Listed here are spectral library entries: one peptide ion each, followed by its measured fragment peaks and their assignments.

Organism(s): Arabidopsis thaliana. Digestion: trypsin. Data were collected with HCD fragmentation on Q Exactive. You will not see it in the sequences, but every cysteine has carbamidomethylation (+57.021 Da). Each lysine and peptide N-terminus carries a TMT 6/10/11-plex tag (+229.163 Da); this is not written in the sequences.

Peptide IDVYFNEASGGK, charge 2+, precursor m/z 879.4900
110.073 ... 7, 120.083 ... 5 immonium F, 136.078 ... 8 immonium Y, 138.058 ... 6, 144.354 ... 6, 159.955 ... 5
175.122 ... 5, 175.158 ... 5, 199.255 ... 5, 226.708 ... 54, 226.740 ... 24, 230.173 ... 100 intact tag
244.215 ... 5, 248.185 ... 15, 315.264 ... 16 a1, 343.260 ... 20 b1, 376.283 ... 15 y1, 433.299 ... 7 y2
458.286 ... 70 b2, 468.111 ... 5, 490.325 ... 11 y3, 529.365 ... 8 a3, 557.360 ... 27 b3, 570.676 ... 5
577.360 ... 17 y4, 634.839 ... 5, 648.398 ... 18 y5, 692.419 ... 8, 720.424 ... 19 b4, 743.410 ... 5
777.454 ... 8 y6, 827.959 ... 6, 867.501 ... 7 b5, 871.498 ... 11, 874.806 ... 5, 881.466 ... 11
891.482 ... 8 y7, 892.496 ... 11, 981.544 ... 5 b6, 982.547 ... 9, 1038.566 ... 8 y8, 1039.563 ... 11
1110.592 ... 7 b7, 1111.594 ... 13, 1182.630 ... 5, 1202.623 ... 17, 1301.677 ... 11, 1416.724 ... 10
1586.863 ... 7, 1600.871 ... 8, 1601.851 ... 15, 1603.860 ... 18
Certainty: secure, 99%

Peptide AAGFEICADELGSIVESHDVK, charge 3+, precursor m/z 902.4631
110.071 ... 40 immonium H, 120.080 ... 40 immonium F, 133.043 ... 34 immonium C(cam), 136.075 ... 26, 159.091 ... 53, 171.112 ... 9 internal LG
175.118 ... 17, 226.699 ... 22, 226.731 ... 66, 230.169 ... 99 intact tag, 240.133 ... 14, 245.076 ... 17 internal DE
248.179 ... 57, 301.206 ... 27 b1, 347.100 ... 35 internal CAD, 364.219 ... 17 y4++, 365.237 ... 12, 376.274 ... 77 y1
407.733 ... 16 y5++, 409.733 ... 19, 429.262 ... 10 b3, 444.242 ... 24, 457.293 ... 10, 475.342 ... 75 y2
476.144 ... 10 internal CADE, 479.761 ... 14, 521.791 ... 15 y7++, 572.351 ... 9 y3-H2O, 576.334 ... 29 b4, 590.370 ... 49 y3
650.362 ... 10 y10++, 657.365 ... 33, 677.379 ... 10 a5, 705.373 ... 100 b5, 707.392 ... 11, 720.363 ... 29
727.428 ... 34 y4, 728.441 ... 14 y4 M+1, 756.436 ... 25, 774.387 ... 14, 775.387 ... 21, 790.455 ... 10 a6
814.464 ... 57 y5, 818.458 ... 89 b6, 849.473 ... 10, 873.464 ... 11, 874.472 ... 15, 875.497 ... 14
888.484 ... 11, 924.475 ... 9, 943.494 ... 43 y6, 950.493 ... 9 a7, 978.490 ... 29 b7, 988.466 ... 25
989.487 ... 28, 993.453 ... 10, 1021.534 ... 10 a8, 1042.571 ... 36 y7, 1049.529 ... 19 b8, 1164.560 ... 32 b9
1265.634 ... 10, 1293.591 ... 44 b10, 1299.717 ... 21 y10, 1532.734 ... 10 b13-H2O
Certainty: secure, 99%